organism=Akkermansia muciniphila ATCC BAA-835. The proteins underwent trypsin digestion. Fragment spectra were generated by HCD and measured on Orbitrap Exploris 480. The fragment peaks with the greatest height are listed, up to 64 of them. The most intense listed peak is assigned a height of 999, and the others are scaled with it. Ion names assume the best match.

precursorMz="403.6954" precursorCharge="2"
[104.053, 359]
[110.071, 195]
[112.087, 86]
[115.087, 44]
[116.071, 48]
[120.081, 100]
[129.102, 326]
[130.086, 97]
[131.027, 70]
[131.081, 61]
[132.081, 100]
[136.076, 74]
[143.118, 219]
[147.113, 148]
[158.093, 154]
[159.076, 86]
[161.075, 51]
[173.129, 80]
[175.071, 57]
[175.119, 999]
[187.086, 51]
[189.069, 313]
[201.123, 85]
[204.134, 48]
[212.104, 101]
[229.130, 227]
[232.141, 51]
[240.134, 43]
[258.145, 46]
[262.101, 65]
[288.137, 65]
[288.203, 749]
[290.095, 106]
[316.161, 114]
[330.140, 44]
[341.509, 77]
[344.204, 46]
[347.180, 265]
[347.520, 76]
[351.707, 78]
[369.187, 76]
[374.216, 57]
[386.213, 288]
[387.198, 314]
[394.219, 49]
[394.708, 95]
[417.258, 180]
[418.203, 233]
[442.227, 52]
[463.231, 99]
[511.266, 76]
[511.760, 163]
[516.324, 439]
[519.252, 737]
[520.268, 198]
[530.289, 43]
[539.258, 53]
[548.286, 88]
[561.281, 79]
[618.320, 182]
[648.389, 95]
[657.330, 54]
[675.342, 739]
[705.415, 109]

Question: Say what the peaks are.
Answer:
- 104.05: immonium M
- 112.09: immonium R-NH3
- 158.09: y(1)-NH3
- 161.08: a(2)
- 175.12: y(1)
- 189.07: b(2)
- 240.13: internal GVT-H2O
- 258.15: internal GVT
- 288.14: b(3)
- 330.14: y(3)-NH3
- 418.20: y(4)
- 519.25: y(5)
- 618.32: y(6)
- 657.33: y(7)-H2O
- 675.34: y(7)

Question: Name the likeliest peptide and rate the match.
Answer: MGVTAGDR [99%]

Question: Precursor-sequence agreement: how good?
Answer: The theoretical value, m/z 403.6949, yields a relative error of +1.3 ppm.

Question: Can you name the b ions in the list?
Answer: b2 and b3.